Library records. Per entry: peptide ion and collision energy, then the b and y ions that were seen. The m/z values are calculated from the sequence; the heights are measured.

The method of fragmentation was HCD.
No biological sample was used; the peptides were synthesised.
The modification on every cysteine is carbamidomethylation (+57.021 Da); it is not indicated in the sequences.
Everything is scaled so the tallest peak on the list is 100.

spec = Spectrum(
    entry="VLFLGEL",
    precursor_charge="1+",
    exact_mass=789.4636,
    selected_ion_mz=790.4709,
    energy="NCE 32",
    mz=np.array([132.102,213.160,360.228,431.250,473.312,530.334,578.318,659.376]),
    height=np.array([2,100,94,16,5,4,9,4]),
    ann=["y1","b2","b3","y4","b4","b5","y5","b6"]
)

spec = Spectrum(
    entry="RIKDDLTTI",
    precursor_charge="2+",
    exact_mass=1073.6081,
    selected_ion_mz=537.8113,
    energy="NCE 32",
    mz=np.array([132.102,233.150,270.192,314.674,334.197,371.216,398.287,421.740,472.264,513.314,628.341,741.425,805.430,842.473,943.521]),
    height=np.array([25,100,9,12,6,12,8,21,28,22,76,60,1,70,17]),
    ann=["y1","y2","b2","b5²⁺","y3","b6²⁺","b3","b7²⁺","b8²⁺","b4","b5","b6","y7","b7","b8"]
)

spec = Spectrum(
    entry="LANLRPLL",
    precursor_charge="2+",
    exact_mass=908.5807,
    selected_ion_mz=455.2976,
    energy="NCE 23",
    mz=np.array([132.102,185.128,245.186,299.171,333.208,342.239,363.237,389.750,398.756,412.255,498.340,568.357,611.424,665.409,725.467,778.493,796.504]),
    height=np.array([11,42,2,11,3,12,4,8,5,2,23,17,14,3,100,10,43]),
    ann=["y1","b2","y2","b3","b6²⁺","y3","y6²⁺","b7²⁺","y7²⁺","b4","y4","b5","y5","b6","y6","b7","y7"]
)

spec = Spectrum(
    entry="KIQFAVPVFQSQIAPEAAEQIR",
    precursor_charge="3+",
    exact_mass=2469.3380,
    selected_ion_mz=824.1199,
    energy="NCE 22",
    mz=np.array([175.119,288.203,344.193,370.245,392.739,416.262,442.274,457.241,492.759,515.808,517.313,545.304,579.837,588.350,613.330,616.341,623.353,656.846,687.419,743.924,779.443,794.410,816.421,883.540,892.471,913.474,942.005,977.523,984.511,1030.608,1097.595,1158.667,1225.654,1245.699,1312.686,1373.758,1486.842,1557.879]),
    height=np.array([2,2,2,2,1,2,1,31,12,2,2,4,6,7,1,4,6,2,45,22,16,1,3,15,14,100,2,1,63,8,20,6,4,3,5,4,4,7]),
    ann=["y1","y2","y6²⁺","b3","b7²⁺","y3","b8²⁺","y8²⁺","y9²⁺","b9²⁺","b4","y4","b10²⁺","b5","y11²⁺","y5","b11²⁺","y12²⁺","b6","b13²⁺","b14²⁺","y14²⁺","y7","b8","y16²⁺","y8","y17²⁺","y18²⁺","y9","b9","y10","b10","y11","b11","y12","b12","b13","b14"]
)